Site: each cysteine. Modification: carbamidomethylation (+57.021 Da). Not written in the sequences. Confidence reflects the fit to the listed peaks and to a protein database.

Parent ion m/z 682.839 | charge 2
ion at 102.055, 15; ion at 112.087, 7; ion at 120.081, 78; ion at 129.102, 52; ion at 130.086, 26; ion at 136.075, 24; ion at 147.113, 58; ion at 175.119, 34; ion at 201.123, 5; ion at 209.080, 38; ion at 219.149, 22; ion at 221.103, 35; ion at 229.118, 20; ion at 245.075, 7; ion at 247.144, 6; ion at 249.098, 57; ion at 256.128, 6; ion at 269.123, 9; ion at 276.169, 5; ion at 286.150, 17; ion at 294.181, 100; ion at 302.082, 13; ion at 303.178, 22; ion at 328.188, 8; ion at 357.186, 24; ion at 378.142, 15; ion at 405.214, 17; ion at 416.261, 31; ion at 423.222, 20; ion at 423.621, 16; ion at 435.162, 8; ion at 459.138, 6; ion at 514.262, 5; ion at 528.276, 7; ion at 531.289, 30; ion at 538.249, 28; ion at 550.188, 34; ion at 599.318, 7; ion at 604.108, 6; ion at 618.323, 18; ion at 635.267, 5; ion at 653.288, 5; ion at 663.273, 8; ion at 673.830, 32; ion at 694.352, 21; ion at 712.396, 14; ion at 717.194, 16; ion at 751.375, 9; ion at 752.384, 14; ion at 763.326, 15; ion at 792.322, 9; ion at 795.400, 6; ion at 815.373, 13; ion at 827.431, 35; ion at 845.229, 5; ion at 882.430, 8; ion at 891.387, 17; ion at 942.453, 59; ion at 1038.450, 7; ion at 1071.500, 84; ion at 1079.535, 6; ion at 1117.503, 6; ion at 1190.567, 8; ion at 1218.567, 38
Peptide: ERLEAIDDEFK
Assignment confidence: 99%
Molecular formula: C59H93N15O22 | Theoretical neutral mass: 1363.6620 Da | Intensity explained: 57% | Precursor neutral mass: 1363.663 Da | Order taken from the database: L3-E4
What each peak is: {"294.181": "y2", "1071.500": "b9", "120.081": "imm. F", "942.453": "b8", "147.113": "y1", "129.102": "y1-H2O", "1218.567": "b10", "827.431": "b7", "673.830": "precursor-H2O(2+)", "538.249": "y4", "130.086": "y1-NH3", "423.222": "y3", "229.118": "internal ID", "618.323": "y10(2+)", "405.214": "y3-H2O", "286.150": "b2", "102.055": "a1", "712.396": "b6", "269.123": "b2-NH3", "1190.567": "a10", "112.087": "imm. R-NH3", "528.276": "b4", "599.318": "b5", "245.075": "internal DE", "1079.535": "y9", "653.288": "y5", "201.123": "internal ID-CO", "276.169": "y2-H2O", "635.267": "y5-H2O"}

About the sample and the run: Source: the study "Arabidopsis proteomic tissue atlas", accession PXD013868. The biological material was derived from Arabidopsis thaliana. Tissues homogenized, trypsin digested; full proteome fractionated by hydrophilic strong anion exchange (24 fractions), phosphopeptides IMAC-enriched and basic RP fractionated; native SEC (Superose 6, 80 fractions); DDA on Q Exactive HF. Recorded for this sample: strain: Columbia-0; genotype: wild type. Cleavage enzyme: trypsin. The spectra come from Q Exactive HF, and fragmentation was by HCD.